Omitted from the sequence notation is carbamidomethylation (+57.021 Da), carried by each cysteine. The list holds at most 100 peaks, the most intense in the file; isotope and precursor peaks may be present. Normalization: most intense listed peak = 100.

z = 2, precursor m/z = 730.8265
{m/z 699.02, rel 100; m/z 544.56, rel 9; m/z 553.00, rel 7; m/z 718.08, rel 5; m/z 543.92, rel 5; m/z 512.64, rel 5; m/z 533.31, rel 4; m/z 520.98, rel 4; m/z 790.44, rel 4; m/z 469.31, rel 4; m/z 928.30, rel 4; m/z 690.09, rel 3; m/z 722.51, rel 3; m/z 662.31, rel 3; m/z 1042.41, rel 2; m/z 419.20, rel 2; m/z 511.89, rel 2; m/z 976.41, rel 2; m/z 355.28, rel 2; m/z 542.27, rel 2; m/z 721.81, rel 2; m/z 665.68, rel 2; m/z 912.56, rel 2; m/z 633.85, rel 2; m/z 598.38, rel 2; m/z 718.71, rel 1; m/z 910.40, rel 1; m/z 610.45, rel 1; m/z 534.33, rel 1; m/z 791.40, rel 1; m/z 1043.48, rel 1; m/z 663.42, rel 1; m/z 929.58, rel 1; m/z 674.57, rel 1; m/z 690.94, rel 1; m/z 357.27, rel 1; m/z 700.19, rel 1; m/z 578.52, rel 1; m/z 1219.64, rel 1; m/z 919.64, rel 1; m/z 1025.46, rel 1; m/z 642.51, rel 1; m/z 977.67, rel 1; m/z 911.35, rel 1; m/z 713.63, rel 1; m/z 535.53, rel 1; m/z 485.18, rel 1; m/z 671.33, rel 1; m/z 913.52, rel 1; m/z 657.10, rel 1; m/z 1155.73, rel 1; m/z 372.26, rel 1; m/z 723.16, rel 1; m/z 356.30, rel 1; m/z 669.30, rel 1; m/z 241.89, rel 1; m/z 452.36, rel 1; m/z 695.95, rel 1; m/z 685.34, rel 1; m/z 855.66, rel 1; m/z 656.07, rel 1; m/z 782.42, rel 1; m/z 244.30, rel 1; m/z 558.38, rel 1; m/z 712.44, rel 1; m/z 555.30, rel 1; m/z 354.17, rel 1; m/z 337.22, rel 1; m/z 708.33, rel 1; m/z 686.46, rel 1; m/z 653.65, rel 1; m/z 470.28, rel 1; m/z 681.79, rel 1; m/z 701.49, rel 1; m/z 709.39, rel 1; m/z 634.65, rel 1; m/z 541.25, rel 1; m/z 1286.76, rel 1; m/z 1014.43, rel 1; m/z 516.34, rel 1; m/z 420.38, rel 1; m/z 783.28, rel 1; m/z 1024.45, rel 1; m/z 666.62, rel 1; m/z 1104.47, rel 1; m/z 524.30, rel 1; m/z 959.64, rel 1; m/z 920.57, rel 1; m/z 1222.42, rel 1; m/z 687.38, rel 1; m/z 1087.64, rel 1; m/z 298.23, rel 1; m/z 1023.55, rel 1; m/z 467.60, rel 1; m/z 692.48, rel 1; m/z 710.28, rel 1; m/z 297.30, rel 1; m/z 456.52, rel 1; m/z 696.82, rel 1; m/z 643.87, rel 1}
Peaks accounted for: 419.20: y3; 533.31: y4; 662.31: y5; 790.44: y6; 976.41: y8; 553.00: y9²⁺; 542.27: b5; 928.30: b8; 1042.41: b9; 543.92: y9-H2O²⁺; 721.81: p-H2O²⁺; 420.38: y3 isotope; 534.33: y4 isotope; 663.42: y5 isotope; 791.40: y6 isotope; 1043.48: b9 isotope
Assignment: (+42.01)-AQDQGEKENPM(+15.99)R
Est. probability: 75%
Alternative assignments: (+42.01)-AQDQGEKENP(+15.99)MR 25%
Too few site-determining ions to place the modification firmly.
Protein match: Large ribosomal subunit protein uL5 (RPL11, P62913)
Residues: 2-13
Organism: Homo sapiens

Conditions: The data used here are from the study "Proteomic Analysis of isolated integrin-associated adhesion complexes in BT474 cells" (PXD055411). The biological material was derived from Homo sapiens. Sample details: strain: BT474; material: isolated integrin-associated adhesion complexes. Source instrument: LTQ FT. Low-resolution MS/MS; allow 0.5 m/z on fragment masses.